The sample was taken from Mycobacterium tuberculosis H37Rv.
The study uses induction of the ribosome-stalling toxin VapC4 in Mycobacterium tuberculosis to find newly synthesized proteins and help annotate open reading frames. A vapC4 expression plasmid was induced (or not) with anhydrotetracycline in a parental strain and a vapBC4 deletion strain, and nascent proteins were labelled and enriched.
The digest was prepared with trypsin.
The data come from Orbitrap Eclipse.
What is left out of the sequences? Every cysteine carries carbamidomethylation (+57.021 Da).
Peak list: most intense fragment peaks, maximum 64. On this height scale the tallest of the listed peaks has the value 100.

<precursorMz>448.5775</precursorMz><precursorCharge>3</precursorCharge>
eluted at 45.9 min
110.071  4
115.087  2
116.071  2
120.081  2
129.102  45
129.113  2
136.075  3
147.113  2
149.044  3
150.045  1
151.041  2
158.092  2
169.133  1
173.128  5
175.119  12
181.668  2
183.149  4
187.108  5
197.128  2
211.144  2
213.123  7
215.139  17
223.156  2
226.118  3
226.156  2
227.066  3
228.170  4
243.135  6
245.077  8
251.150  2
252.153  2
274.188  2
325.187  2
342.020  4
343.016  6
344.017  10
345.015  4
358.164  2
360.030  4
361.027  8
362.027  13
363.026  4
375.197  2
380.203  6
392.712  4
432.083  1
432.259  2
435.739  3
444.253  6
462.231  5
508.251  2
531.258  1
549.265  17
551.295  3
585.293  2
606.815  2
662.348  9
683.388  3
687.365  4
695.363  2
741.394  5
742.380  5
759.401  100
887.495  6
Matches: {"LEDVKPLSSAER": "99%"}
Elemental formula: C57H98N16O21; Theoretical neutral mass: 1342.7092 Da; Error: +1.1 ppm; Matched intensity: 58%; Bonds covered: 9 of 11; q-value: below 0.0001; Protein: Heat-inducible transcription repressor HrcA (hrcA, P9WMK3); Precursor neutral mass: 1342.711 Da
Fragment ions: 129.113 = Imm-R, 158.092 = y1-NH3, 175.119 = y1, 183.149 = internal-PL-CO, 211.144 = internal-PL, 215.139 = a2, 226.156 = internal-KP, 227.066 = internal-ED-H2O, 228.170 = internal-VK, 243.135 = b2, 245.077 = internal-ED, 358.164 = b3, 375.197 = y3, 380.203 = y7²⁺, 435.739 = y8-NH3²⁺, 444.253 = y8²⁺, 462.231 = y4, 531.258 = y5-H2O, 549.265 = y5, 551.295 = y10²⁺, 585.293 = internal-PLSSAE, 606.815 = y11-H2O²⁺, 662.348 = y6, 741.394 = y7-H2O, 742.380 = y7-NH3, 759.401 = y7, 887.495 = y8